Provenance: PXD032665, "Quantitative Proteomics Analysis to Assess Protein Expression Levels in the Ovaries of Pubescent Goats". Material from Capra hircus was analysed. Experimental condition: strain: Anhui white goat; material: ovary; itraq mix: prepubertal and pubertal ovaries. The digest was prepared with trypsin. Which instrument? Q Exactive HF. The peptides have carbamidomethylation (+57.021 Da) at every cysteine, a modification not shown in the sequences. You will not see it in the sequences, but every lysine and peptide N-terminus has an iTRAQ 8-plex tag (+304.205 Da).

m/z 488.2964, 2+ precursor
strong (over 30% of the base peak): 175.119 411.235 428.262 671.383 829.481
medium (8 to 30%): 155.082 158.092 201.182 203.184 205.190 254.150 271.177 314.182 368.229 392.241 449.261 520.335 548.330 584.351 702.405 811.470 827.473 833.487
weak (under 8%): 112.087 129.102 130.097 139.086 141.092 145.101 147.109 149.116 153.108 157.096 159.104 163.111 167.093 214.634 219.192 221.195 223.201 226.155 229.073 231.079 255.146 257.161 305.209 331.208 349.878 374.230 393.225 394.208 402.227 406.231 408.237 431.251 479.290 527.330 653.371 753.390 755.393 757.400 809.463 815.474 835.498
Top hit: SGVPGVR (prob. 99%)
Modified residues: only the fixed ones
Theoretical neutral mass: 974.5816 Da
Bonds covered: 6 of 6
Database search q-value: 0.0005
Source protein: Vimentin (VIM, A0A8C2RW95)
Species: Capra hircus
Neutral mass: 974.578 Da
Residues whose order the peaks leave open: none
Peak identities: 112.09 = imm(R-NH3) | 129.10 = int GV-CO | 155.08 = int PG | 157.10 = int GV | 158.09 = y1-NH3 | 175.12 = y1 | 214.63 = y4++ | 254.15 = int GVP | 257.16 = y2-NH3 | 314.18 = y3-NH3 | 331.21 = y3 | 392.24 = b1 | 411.24 = y4-NH3 | 428.26 = y4 | 431.25 = b2-H2O | 449.26 = b2 | 479.29 = parent-H2O++ | 520.34 = a3 | 527.33 = y5 | 548.33 = b3 | 584.35 = y6 | 702.41 = b5